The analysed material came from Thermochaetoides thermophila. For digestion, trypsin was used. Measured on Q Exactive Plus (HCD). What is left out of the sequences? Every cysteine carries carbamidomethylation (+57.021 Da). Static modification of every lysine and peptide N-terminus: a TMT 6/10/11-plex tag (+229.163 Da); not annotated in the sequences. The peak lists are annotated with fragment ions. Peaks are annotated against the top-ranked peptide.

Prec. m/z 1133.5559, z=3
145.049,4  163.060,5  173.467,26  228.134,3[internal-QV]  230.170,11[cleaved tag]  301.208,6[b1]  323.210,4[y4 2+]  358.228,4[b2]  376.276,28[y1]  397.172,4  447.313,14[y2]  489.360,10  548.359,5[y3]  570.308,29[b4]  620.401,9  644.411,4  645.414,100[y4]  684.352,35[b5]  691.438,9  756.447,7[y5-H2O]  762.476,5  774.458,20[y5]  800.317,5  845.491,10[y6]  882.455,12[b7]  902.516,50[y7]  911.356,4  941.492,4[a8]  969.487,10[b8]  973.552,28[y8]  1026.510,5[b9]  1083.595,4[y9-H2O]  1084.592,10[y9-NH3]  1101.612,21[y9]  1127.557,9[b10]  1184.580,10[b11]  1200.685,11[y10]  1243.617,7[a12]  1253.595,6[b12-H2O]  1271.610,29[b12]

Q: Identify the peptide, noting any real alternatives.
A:
#1 AGPDNPTSGTGSPSNSGNNEQVQAGAEPTAK | secure

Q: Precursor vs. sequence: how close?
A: The calculated m/z is 1133.5535, so the error is +2.1 ppm.

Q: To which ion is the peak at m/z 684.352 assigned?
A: Assignment for m/z 684.352: b5, i.e. the first 5 residues (AGPDN), charge 1+.

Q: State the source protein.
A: GRIP domain-containing protein (CTHT_0011310, G0S0U9, Chaetomium thermophilum), residues 112 to 142.

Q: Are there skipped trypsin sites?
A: Missed sites: 0.